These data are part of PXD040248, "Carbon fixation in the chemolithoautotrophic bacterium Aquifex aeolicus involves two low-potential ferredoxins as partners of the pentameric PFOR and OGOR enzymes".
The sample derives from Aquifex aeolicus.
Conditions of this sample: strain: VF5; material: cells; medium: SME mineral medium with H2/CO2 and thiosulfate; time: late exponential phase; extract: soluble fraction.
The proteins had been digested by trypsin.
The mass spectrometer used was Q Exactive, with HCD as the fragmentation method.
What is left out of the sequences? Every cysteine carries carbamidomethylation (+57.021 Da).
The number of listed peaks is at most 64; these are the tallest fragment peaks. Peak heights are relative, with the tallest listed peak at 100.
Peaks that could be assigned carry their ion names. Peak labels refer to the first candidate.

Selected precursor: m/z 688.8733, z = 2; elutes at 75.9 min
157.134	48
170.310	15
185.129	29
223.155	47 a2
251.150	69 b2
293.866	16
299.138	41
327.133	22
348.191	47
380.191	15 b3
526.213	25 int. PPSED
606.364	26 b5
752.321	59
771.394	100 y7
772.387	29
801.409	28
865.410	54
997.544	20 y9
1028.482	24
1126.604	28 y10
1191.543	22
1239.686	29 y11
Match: HLEILPPSEDVK 90%
Chemical formula: C62H101N15O20
Calculated monoisotopic mass: 1375.7347 Da
Precursor error: -1.9 ppm
Matched intensity: 45%
Cleavages seen: 4 of 11
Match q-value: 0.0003
Source protein: Biotin carboxyl carrier protein of acetyl-CoA carboxylase (accB, O67375)
Taxon: Aquifex aeolicus
Neutral mass: 1375.732 Da
Residues whose order the peaks leave open: P6-K12
Probably mixed in: AIYYLGEAGM(ox)GSK (2+, m/z 688.33): b2 185.129, b3 348.191, y8 752.321, y9 865.410, y11 1191.543